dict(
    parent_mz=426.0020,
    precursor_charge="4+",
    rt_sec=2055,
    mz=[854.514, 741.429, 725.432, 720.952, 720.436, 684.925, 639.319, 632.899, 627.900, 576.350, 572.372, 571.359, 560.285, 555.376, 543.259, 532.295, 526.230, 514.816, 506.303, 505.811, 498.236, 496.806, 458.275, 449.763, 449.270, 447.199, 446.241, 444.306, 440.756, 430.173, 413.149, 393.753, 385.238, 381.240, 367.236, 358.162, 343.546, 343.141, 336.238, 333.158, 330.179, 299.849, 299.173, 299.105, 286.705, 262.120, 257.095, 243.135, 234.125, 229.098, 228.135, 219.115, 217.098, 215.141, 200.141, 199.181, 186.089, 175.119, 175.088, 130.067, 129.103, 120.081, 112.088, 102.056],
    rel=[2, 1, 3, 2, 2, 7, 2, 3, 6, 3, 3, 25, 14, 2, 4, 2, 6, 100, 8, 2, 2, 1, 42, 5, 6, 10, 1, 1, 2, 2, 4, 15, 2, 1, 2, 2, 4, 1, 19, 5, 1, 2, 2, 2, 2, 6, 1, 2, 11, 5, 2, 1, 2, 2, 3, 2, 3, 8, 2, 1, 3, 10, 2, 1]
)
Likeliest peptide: NFANLLLEDVKIRR [near certain, 99%]
Elemental formula: C76H129N23O21; Precursor error: +3.3 ppm; Matched intensity: 84%; Bonds covered: 11 of 13; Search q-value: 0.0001; Precursor neutral mass: 1699.979 Da; Order not fixed by the main ion series: N1-F2, I12-R13
Peak labels: imm E at 102.06, imm R-NH3 at 112.09, imm F at 120.08, y1+ at 175.12, internal-AN at 186.09, internal-NL-CO at 200.14, internal-LE-CO at 215.14, internal-FA at 219.12, internal-NL at 228.14, a2+ at 234.13, internal-LE at 243.14, b2+ at 262.12, y4++ at 286.71, internal-ANL at 299.17, b3+ at 333.16, y5++ at 336.24, y8+++ at 343.55, internal-LED at 358.16, y9+++ at 381.24, y6-NH3++ at 385.24, y6++ at 393.75, b4-NH3+ at 430.17, y3+ at 444.31, internal-FANL at 446.24, b4+ at 447.20, y7-H2O++ at 449.27, y7-NH3++ at 449.76, y7++ at 458.28, y8-H2O++ at 505.81, y8-NH3++ at 506.30, y8++ at 514.82, b5-NH3+ at 543.26, y4-NH3+ at 555.38, b5+ at 560.29, y9++ at 571.36, y10++ at 627.90, y11++ at 684.93, y12++ at 720.44

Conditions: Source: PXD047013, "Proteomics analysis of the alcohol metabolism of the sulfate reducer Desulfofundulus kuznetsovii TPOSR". In terms of species, the sample is from Desulfofundulus sp. TPOSR. Experimental condition: strain: TPOSR (DSM 110707); genome: GCF_011393055.1; material: cells; treatment: lactate (20 mM) as electron donor; time: mid-exponential phase. The digesting enzyme was trypsin. Spectra were acquired by HCD fragmentation; the instrument was Orbitrap Exploris 480.